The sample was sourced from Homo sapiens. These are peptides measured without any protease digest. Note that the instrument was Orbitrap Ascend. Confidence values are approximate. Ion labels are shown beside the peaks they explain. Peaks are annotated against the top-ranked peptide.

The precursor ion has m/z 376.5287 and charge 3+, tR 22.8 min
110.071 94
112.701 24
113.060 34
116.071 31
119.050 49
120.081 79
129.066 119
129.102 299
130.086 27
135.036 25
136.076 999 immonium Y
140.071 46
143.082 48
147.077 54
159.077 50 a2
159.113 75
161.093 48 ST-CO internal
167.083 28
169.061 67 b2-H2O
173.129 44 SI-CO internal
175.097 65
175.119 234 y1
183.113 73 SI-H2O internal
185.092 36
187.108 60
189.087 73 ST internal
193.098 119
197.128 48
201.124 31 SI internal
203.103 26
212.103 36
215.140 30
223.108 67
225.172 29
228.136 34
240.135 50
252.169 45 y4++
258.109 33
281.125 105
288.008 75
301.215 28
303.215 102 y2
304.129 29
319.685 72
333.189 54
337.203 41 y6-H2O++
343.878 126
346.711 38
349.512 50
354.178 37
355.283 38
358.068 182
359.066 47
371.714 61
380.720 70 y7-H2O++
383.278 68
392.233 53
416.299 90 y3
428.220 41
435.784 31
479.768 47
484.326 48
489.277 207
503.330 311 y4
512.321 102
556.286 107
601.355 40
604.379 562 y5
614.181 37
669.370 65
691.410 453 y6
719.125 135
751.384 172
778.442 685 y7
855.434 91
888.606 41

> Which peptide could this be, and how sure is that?
1) EGYSSTSIKR - 0.99